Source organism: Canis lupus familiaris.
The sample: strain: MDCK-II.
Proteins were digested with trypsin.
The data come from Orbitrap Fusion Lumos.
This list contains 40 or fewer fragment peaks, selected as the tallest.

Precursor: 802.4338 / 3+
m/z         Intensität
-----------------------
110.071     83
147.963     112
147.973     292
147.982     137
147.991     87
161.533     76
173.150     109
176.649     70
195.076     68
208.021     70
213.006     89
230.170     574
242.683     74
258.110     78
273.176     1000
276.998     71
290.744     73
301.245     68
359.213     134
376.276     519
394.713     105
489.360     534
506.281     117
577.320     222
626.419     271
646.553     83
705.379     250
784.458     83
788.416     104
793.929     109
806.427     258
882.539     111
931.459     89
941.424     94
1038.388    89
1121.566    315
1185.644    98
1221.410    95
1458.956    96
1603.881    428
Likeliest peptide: [+229.1629]-EFAQTLSDVSSEQQHLK[+229.1629] [90%]
Modifications: a TMT 6/10/11-plex tag on the N-terminus and a TMT 6/10/11-plex tag on K17
Formula: C99[13C]8H171N25[15N]2O35
Mass error: +6.5 ppm
Explained intensity: 50%
Bonds covered: 11 of 16
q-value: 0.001
Source protein: Glucocorticoid receptor (NR3C1, A0A8C0QLS2)
Location: 155-171
Order not fixed by the main ion series: L6-D8, S10-E12
Marked peaks: 110.071 [imm H]; 230.170 [cleaved tag]; 258.110 [EQ internal]; 359.213 [b1]; 376.276 [y1]; 489.360 [y2]; 506.281 [b2]; 577.320 [b3]; 626.419 [y3]; 705.379 [b4]; 788.416 [b5-H2O]; 806.427 [b5]; 882.539 [y5]; 1121.566 [b8]; 1185.644 [y8]